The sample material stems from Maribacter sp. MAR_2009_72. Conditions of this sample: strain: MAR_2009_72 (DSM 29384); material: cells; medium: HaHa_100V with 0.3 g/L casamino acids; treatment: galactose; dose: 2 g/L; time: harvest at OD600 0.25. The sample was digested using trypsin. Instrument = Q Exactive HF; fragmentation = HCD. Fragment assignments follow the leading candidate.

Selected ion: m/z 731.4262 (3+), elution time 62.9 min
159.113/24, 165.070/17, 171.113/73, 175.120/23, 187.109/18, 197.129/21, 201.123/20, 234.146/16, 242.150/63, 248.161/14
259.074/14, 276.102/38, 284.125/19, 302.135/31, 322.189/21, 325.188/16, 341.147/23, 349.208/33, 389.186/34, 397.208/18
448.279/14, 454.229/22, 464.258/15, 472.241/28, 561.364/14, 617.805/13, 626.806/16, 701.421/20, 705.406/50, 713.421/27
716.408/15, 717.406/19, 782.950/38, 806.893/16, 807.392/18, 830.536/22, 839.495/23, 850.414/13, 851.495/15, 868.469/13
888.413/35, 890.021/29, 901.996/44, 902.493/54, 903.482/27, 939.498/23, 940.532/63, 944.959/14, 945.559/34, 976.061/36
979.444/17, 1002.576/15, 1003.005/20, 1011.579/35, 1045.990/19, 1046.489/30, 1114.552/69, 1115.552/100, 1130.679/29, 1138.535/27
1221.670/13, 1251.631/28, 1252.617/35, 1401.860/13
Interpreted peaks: b2 (171.113); b3 (242.150); y18++ (940.532); y15++ (782.950); y19++ (976.061); y20++ (1011.579); y9 (945.559); y3 (349.208); y11 (1130.679); y17++ (890.021); y16++ (839.495); y8 (830.536); y14++ (701.421); y20-H2O++ (1002.576); y2 (248.161); y4 (448.279); y5 (561.364)
Peptide call: GLAATTLYGTLGKN[+0.9840]GVILVTTK
Probability: 0.99
Calculated mass: 2191.2464 Da
Matched intensity: 32%
Backbone bonds with an ion: 14 of 21
Measured neutral mass: 2191.257 Da
Order not shown by the fragments: G1-L2, G9-L11, G12-K13, G15-I17, T21-K22